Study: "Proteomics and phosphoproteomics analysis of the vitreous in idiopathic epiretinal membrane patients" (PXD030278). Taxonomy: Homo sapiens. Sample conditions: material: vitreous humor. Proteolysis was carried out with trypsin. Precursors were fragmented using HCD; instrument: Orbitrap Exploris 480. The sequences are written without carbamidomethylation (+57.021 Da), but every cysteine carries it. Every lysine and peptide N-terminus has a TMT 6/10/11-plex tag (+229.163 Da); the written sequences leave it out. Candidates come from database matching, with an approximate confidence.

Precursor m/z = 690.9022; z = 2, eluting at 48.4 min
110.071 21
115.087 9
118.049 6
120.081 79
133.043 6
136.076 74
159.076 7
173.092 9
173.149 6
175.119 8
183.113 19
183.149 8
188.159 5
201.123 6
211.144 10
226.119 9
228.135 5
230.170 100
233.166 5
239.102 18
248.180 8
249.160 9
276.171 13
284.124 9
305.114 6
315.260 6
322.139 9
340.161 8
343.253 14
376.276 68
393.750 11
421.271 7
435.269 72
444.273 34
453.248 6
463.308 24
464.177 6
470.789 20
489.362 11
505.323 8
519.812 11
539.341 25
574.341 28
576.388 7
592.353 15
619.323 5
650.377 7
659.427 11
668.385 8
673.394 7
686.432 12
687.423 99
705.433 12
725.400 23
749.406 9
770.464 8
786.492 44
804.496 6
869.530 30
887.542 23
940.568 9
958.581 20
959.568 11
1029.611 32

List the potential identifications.
LSSGLVTAALYG
P(correct): 0.99

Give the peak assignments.
imm(Y): 136.08
whole tag: 230.17
y2+: 239.10
a1+: 315.26
b1+: 343.25
b4+: 574.34
a5+: 659.43
b5+: 687.42
b6+: 786.49
b7-H2O+: 869.53
b7+: 887.54
b8-H2O+: 940.57
b8+: 958.58
b9+: 1029.61

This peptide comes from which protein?
Biotinidase (BTD, P43251), residues 526 to 537.

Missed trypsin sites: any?
There are none.